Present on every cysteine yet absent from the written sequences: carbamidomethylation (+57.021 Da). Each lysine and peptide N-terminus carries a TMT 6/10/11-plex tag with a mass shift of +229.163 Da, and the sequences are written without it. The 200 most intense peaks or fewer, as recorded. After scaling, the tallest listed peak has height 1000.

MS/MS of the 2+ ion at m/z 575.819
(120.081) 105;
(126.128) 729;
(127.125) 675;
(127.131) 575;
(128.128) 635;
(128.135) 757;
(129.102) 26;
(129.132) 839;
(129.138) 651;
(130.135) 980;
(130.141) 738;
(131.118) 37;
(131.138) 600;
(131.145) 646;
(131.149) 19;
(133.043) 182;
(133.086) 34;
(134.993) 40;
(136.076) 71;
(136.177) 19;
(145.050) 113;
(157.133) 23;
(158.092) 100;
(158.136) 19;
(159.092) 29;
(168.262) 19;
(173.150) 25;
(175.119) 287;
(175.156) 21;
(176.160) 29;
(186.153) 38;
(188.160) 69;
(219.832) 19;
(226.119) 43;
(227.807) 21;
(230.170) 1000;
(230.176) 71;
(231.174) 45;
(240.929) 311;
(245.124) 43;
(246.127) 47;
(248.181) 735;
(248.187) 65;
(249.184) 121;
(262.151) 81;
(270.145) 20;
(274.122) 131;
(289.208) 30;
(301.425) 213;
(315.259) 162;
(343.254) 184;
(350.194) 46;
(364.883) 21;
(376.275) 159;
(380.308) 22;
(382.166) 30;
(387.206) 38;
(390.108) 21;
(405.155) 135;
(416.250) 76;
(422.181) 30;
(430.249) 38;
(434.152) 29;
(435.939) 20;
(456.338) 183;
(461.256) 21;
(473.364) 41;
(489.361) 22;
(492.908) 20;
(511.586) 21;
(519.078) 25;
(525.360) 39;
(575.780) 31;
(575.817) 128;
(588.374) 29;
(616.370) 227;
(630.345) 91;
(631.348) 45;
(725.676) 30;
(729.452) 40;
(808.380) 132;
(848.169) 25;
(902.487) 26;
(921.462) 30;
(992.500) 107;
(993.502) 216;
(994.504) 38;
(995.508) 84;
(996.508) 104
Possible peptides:
- ILCLCSR | secure, 99%
Elemental formula: C45[13C]4H88N13[15N]O13S2
Monoisotopic mass: 1149.6201 Da
Measured neutral mass: 1149.623 Da
Residues the ladder does not order: none
Marked peaks: y1 175.119; y2 262.151; y3 422.181; y6 808.380; b1 343.254; b2 456.338; b3 616.370; b4 729.452; y1-NH3 158.092; y2-NH3 245.124; y3-NH3 405.155; a1 315.259; a3 588.374; precursor(2+) 575.817; internal LCL 387.206; internal CLC 434.152; immonium C(cam) 133.043; tag ion 230.170; reporter 126.128; reporter 127.125; reporter 127.131; reporter 128.128; reporter 128.135; reporter 129.132; reporter 129.138; reporter 130.135; reporter 130.141; reporter 131.138; reporter 131.145; reporter 131.149; tag ion iso1 231.174

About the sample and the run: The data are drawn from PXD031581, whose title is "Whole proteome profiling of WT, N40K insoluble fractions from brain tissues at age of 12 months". Taxon: Mus musculus. Sample details: run type: fraction series; material: hippocampus; time: 12 months of age; extract: RIPA-insoluble fraction (8 M urea, 2% SDS); tmt mix: wild type and N40K transgenic; fraction: 30. Protein cleavage by trypsin. Instrument and fragmentation method: Q Exactive HF, HCD.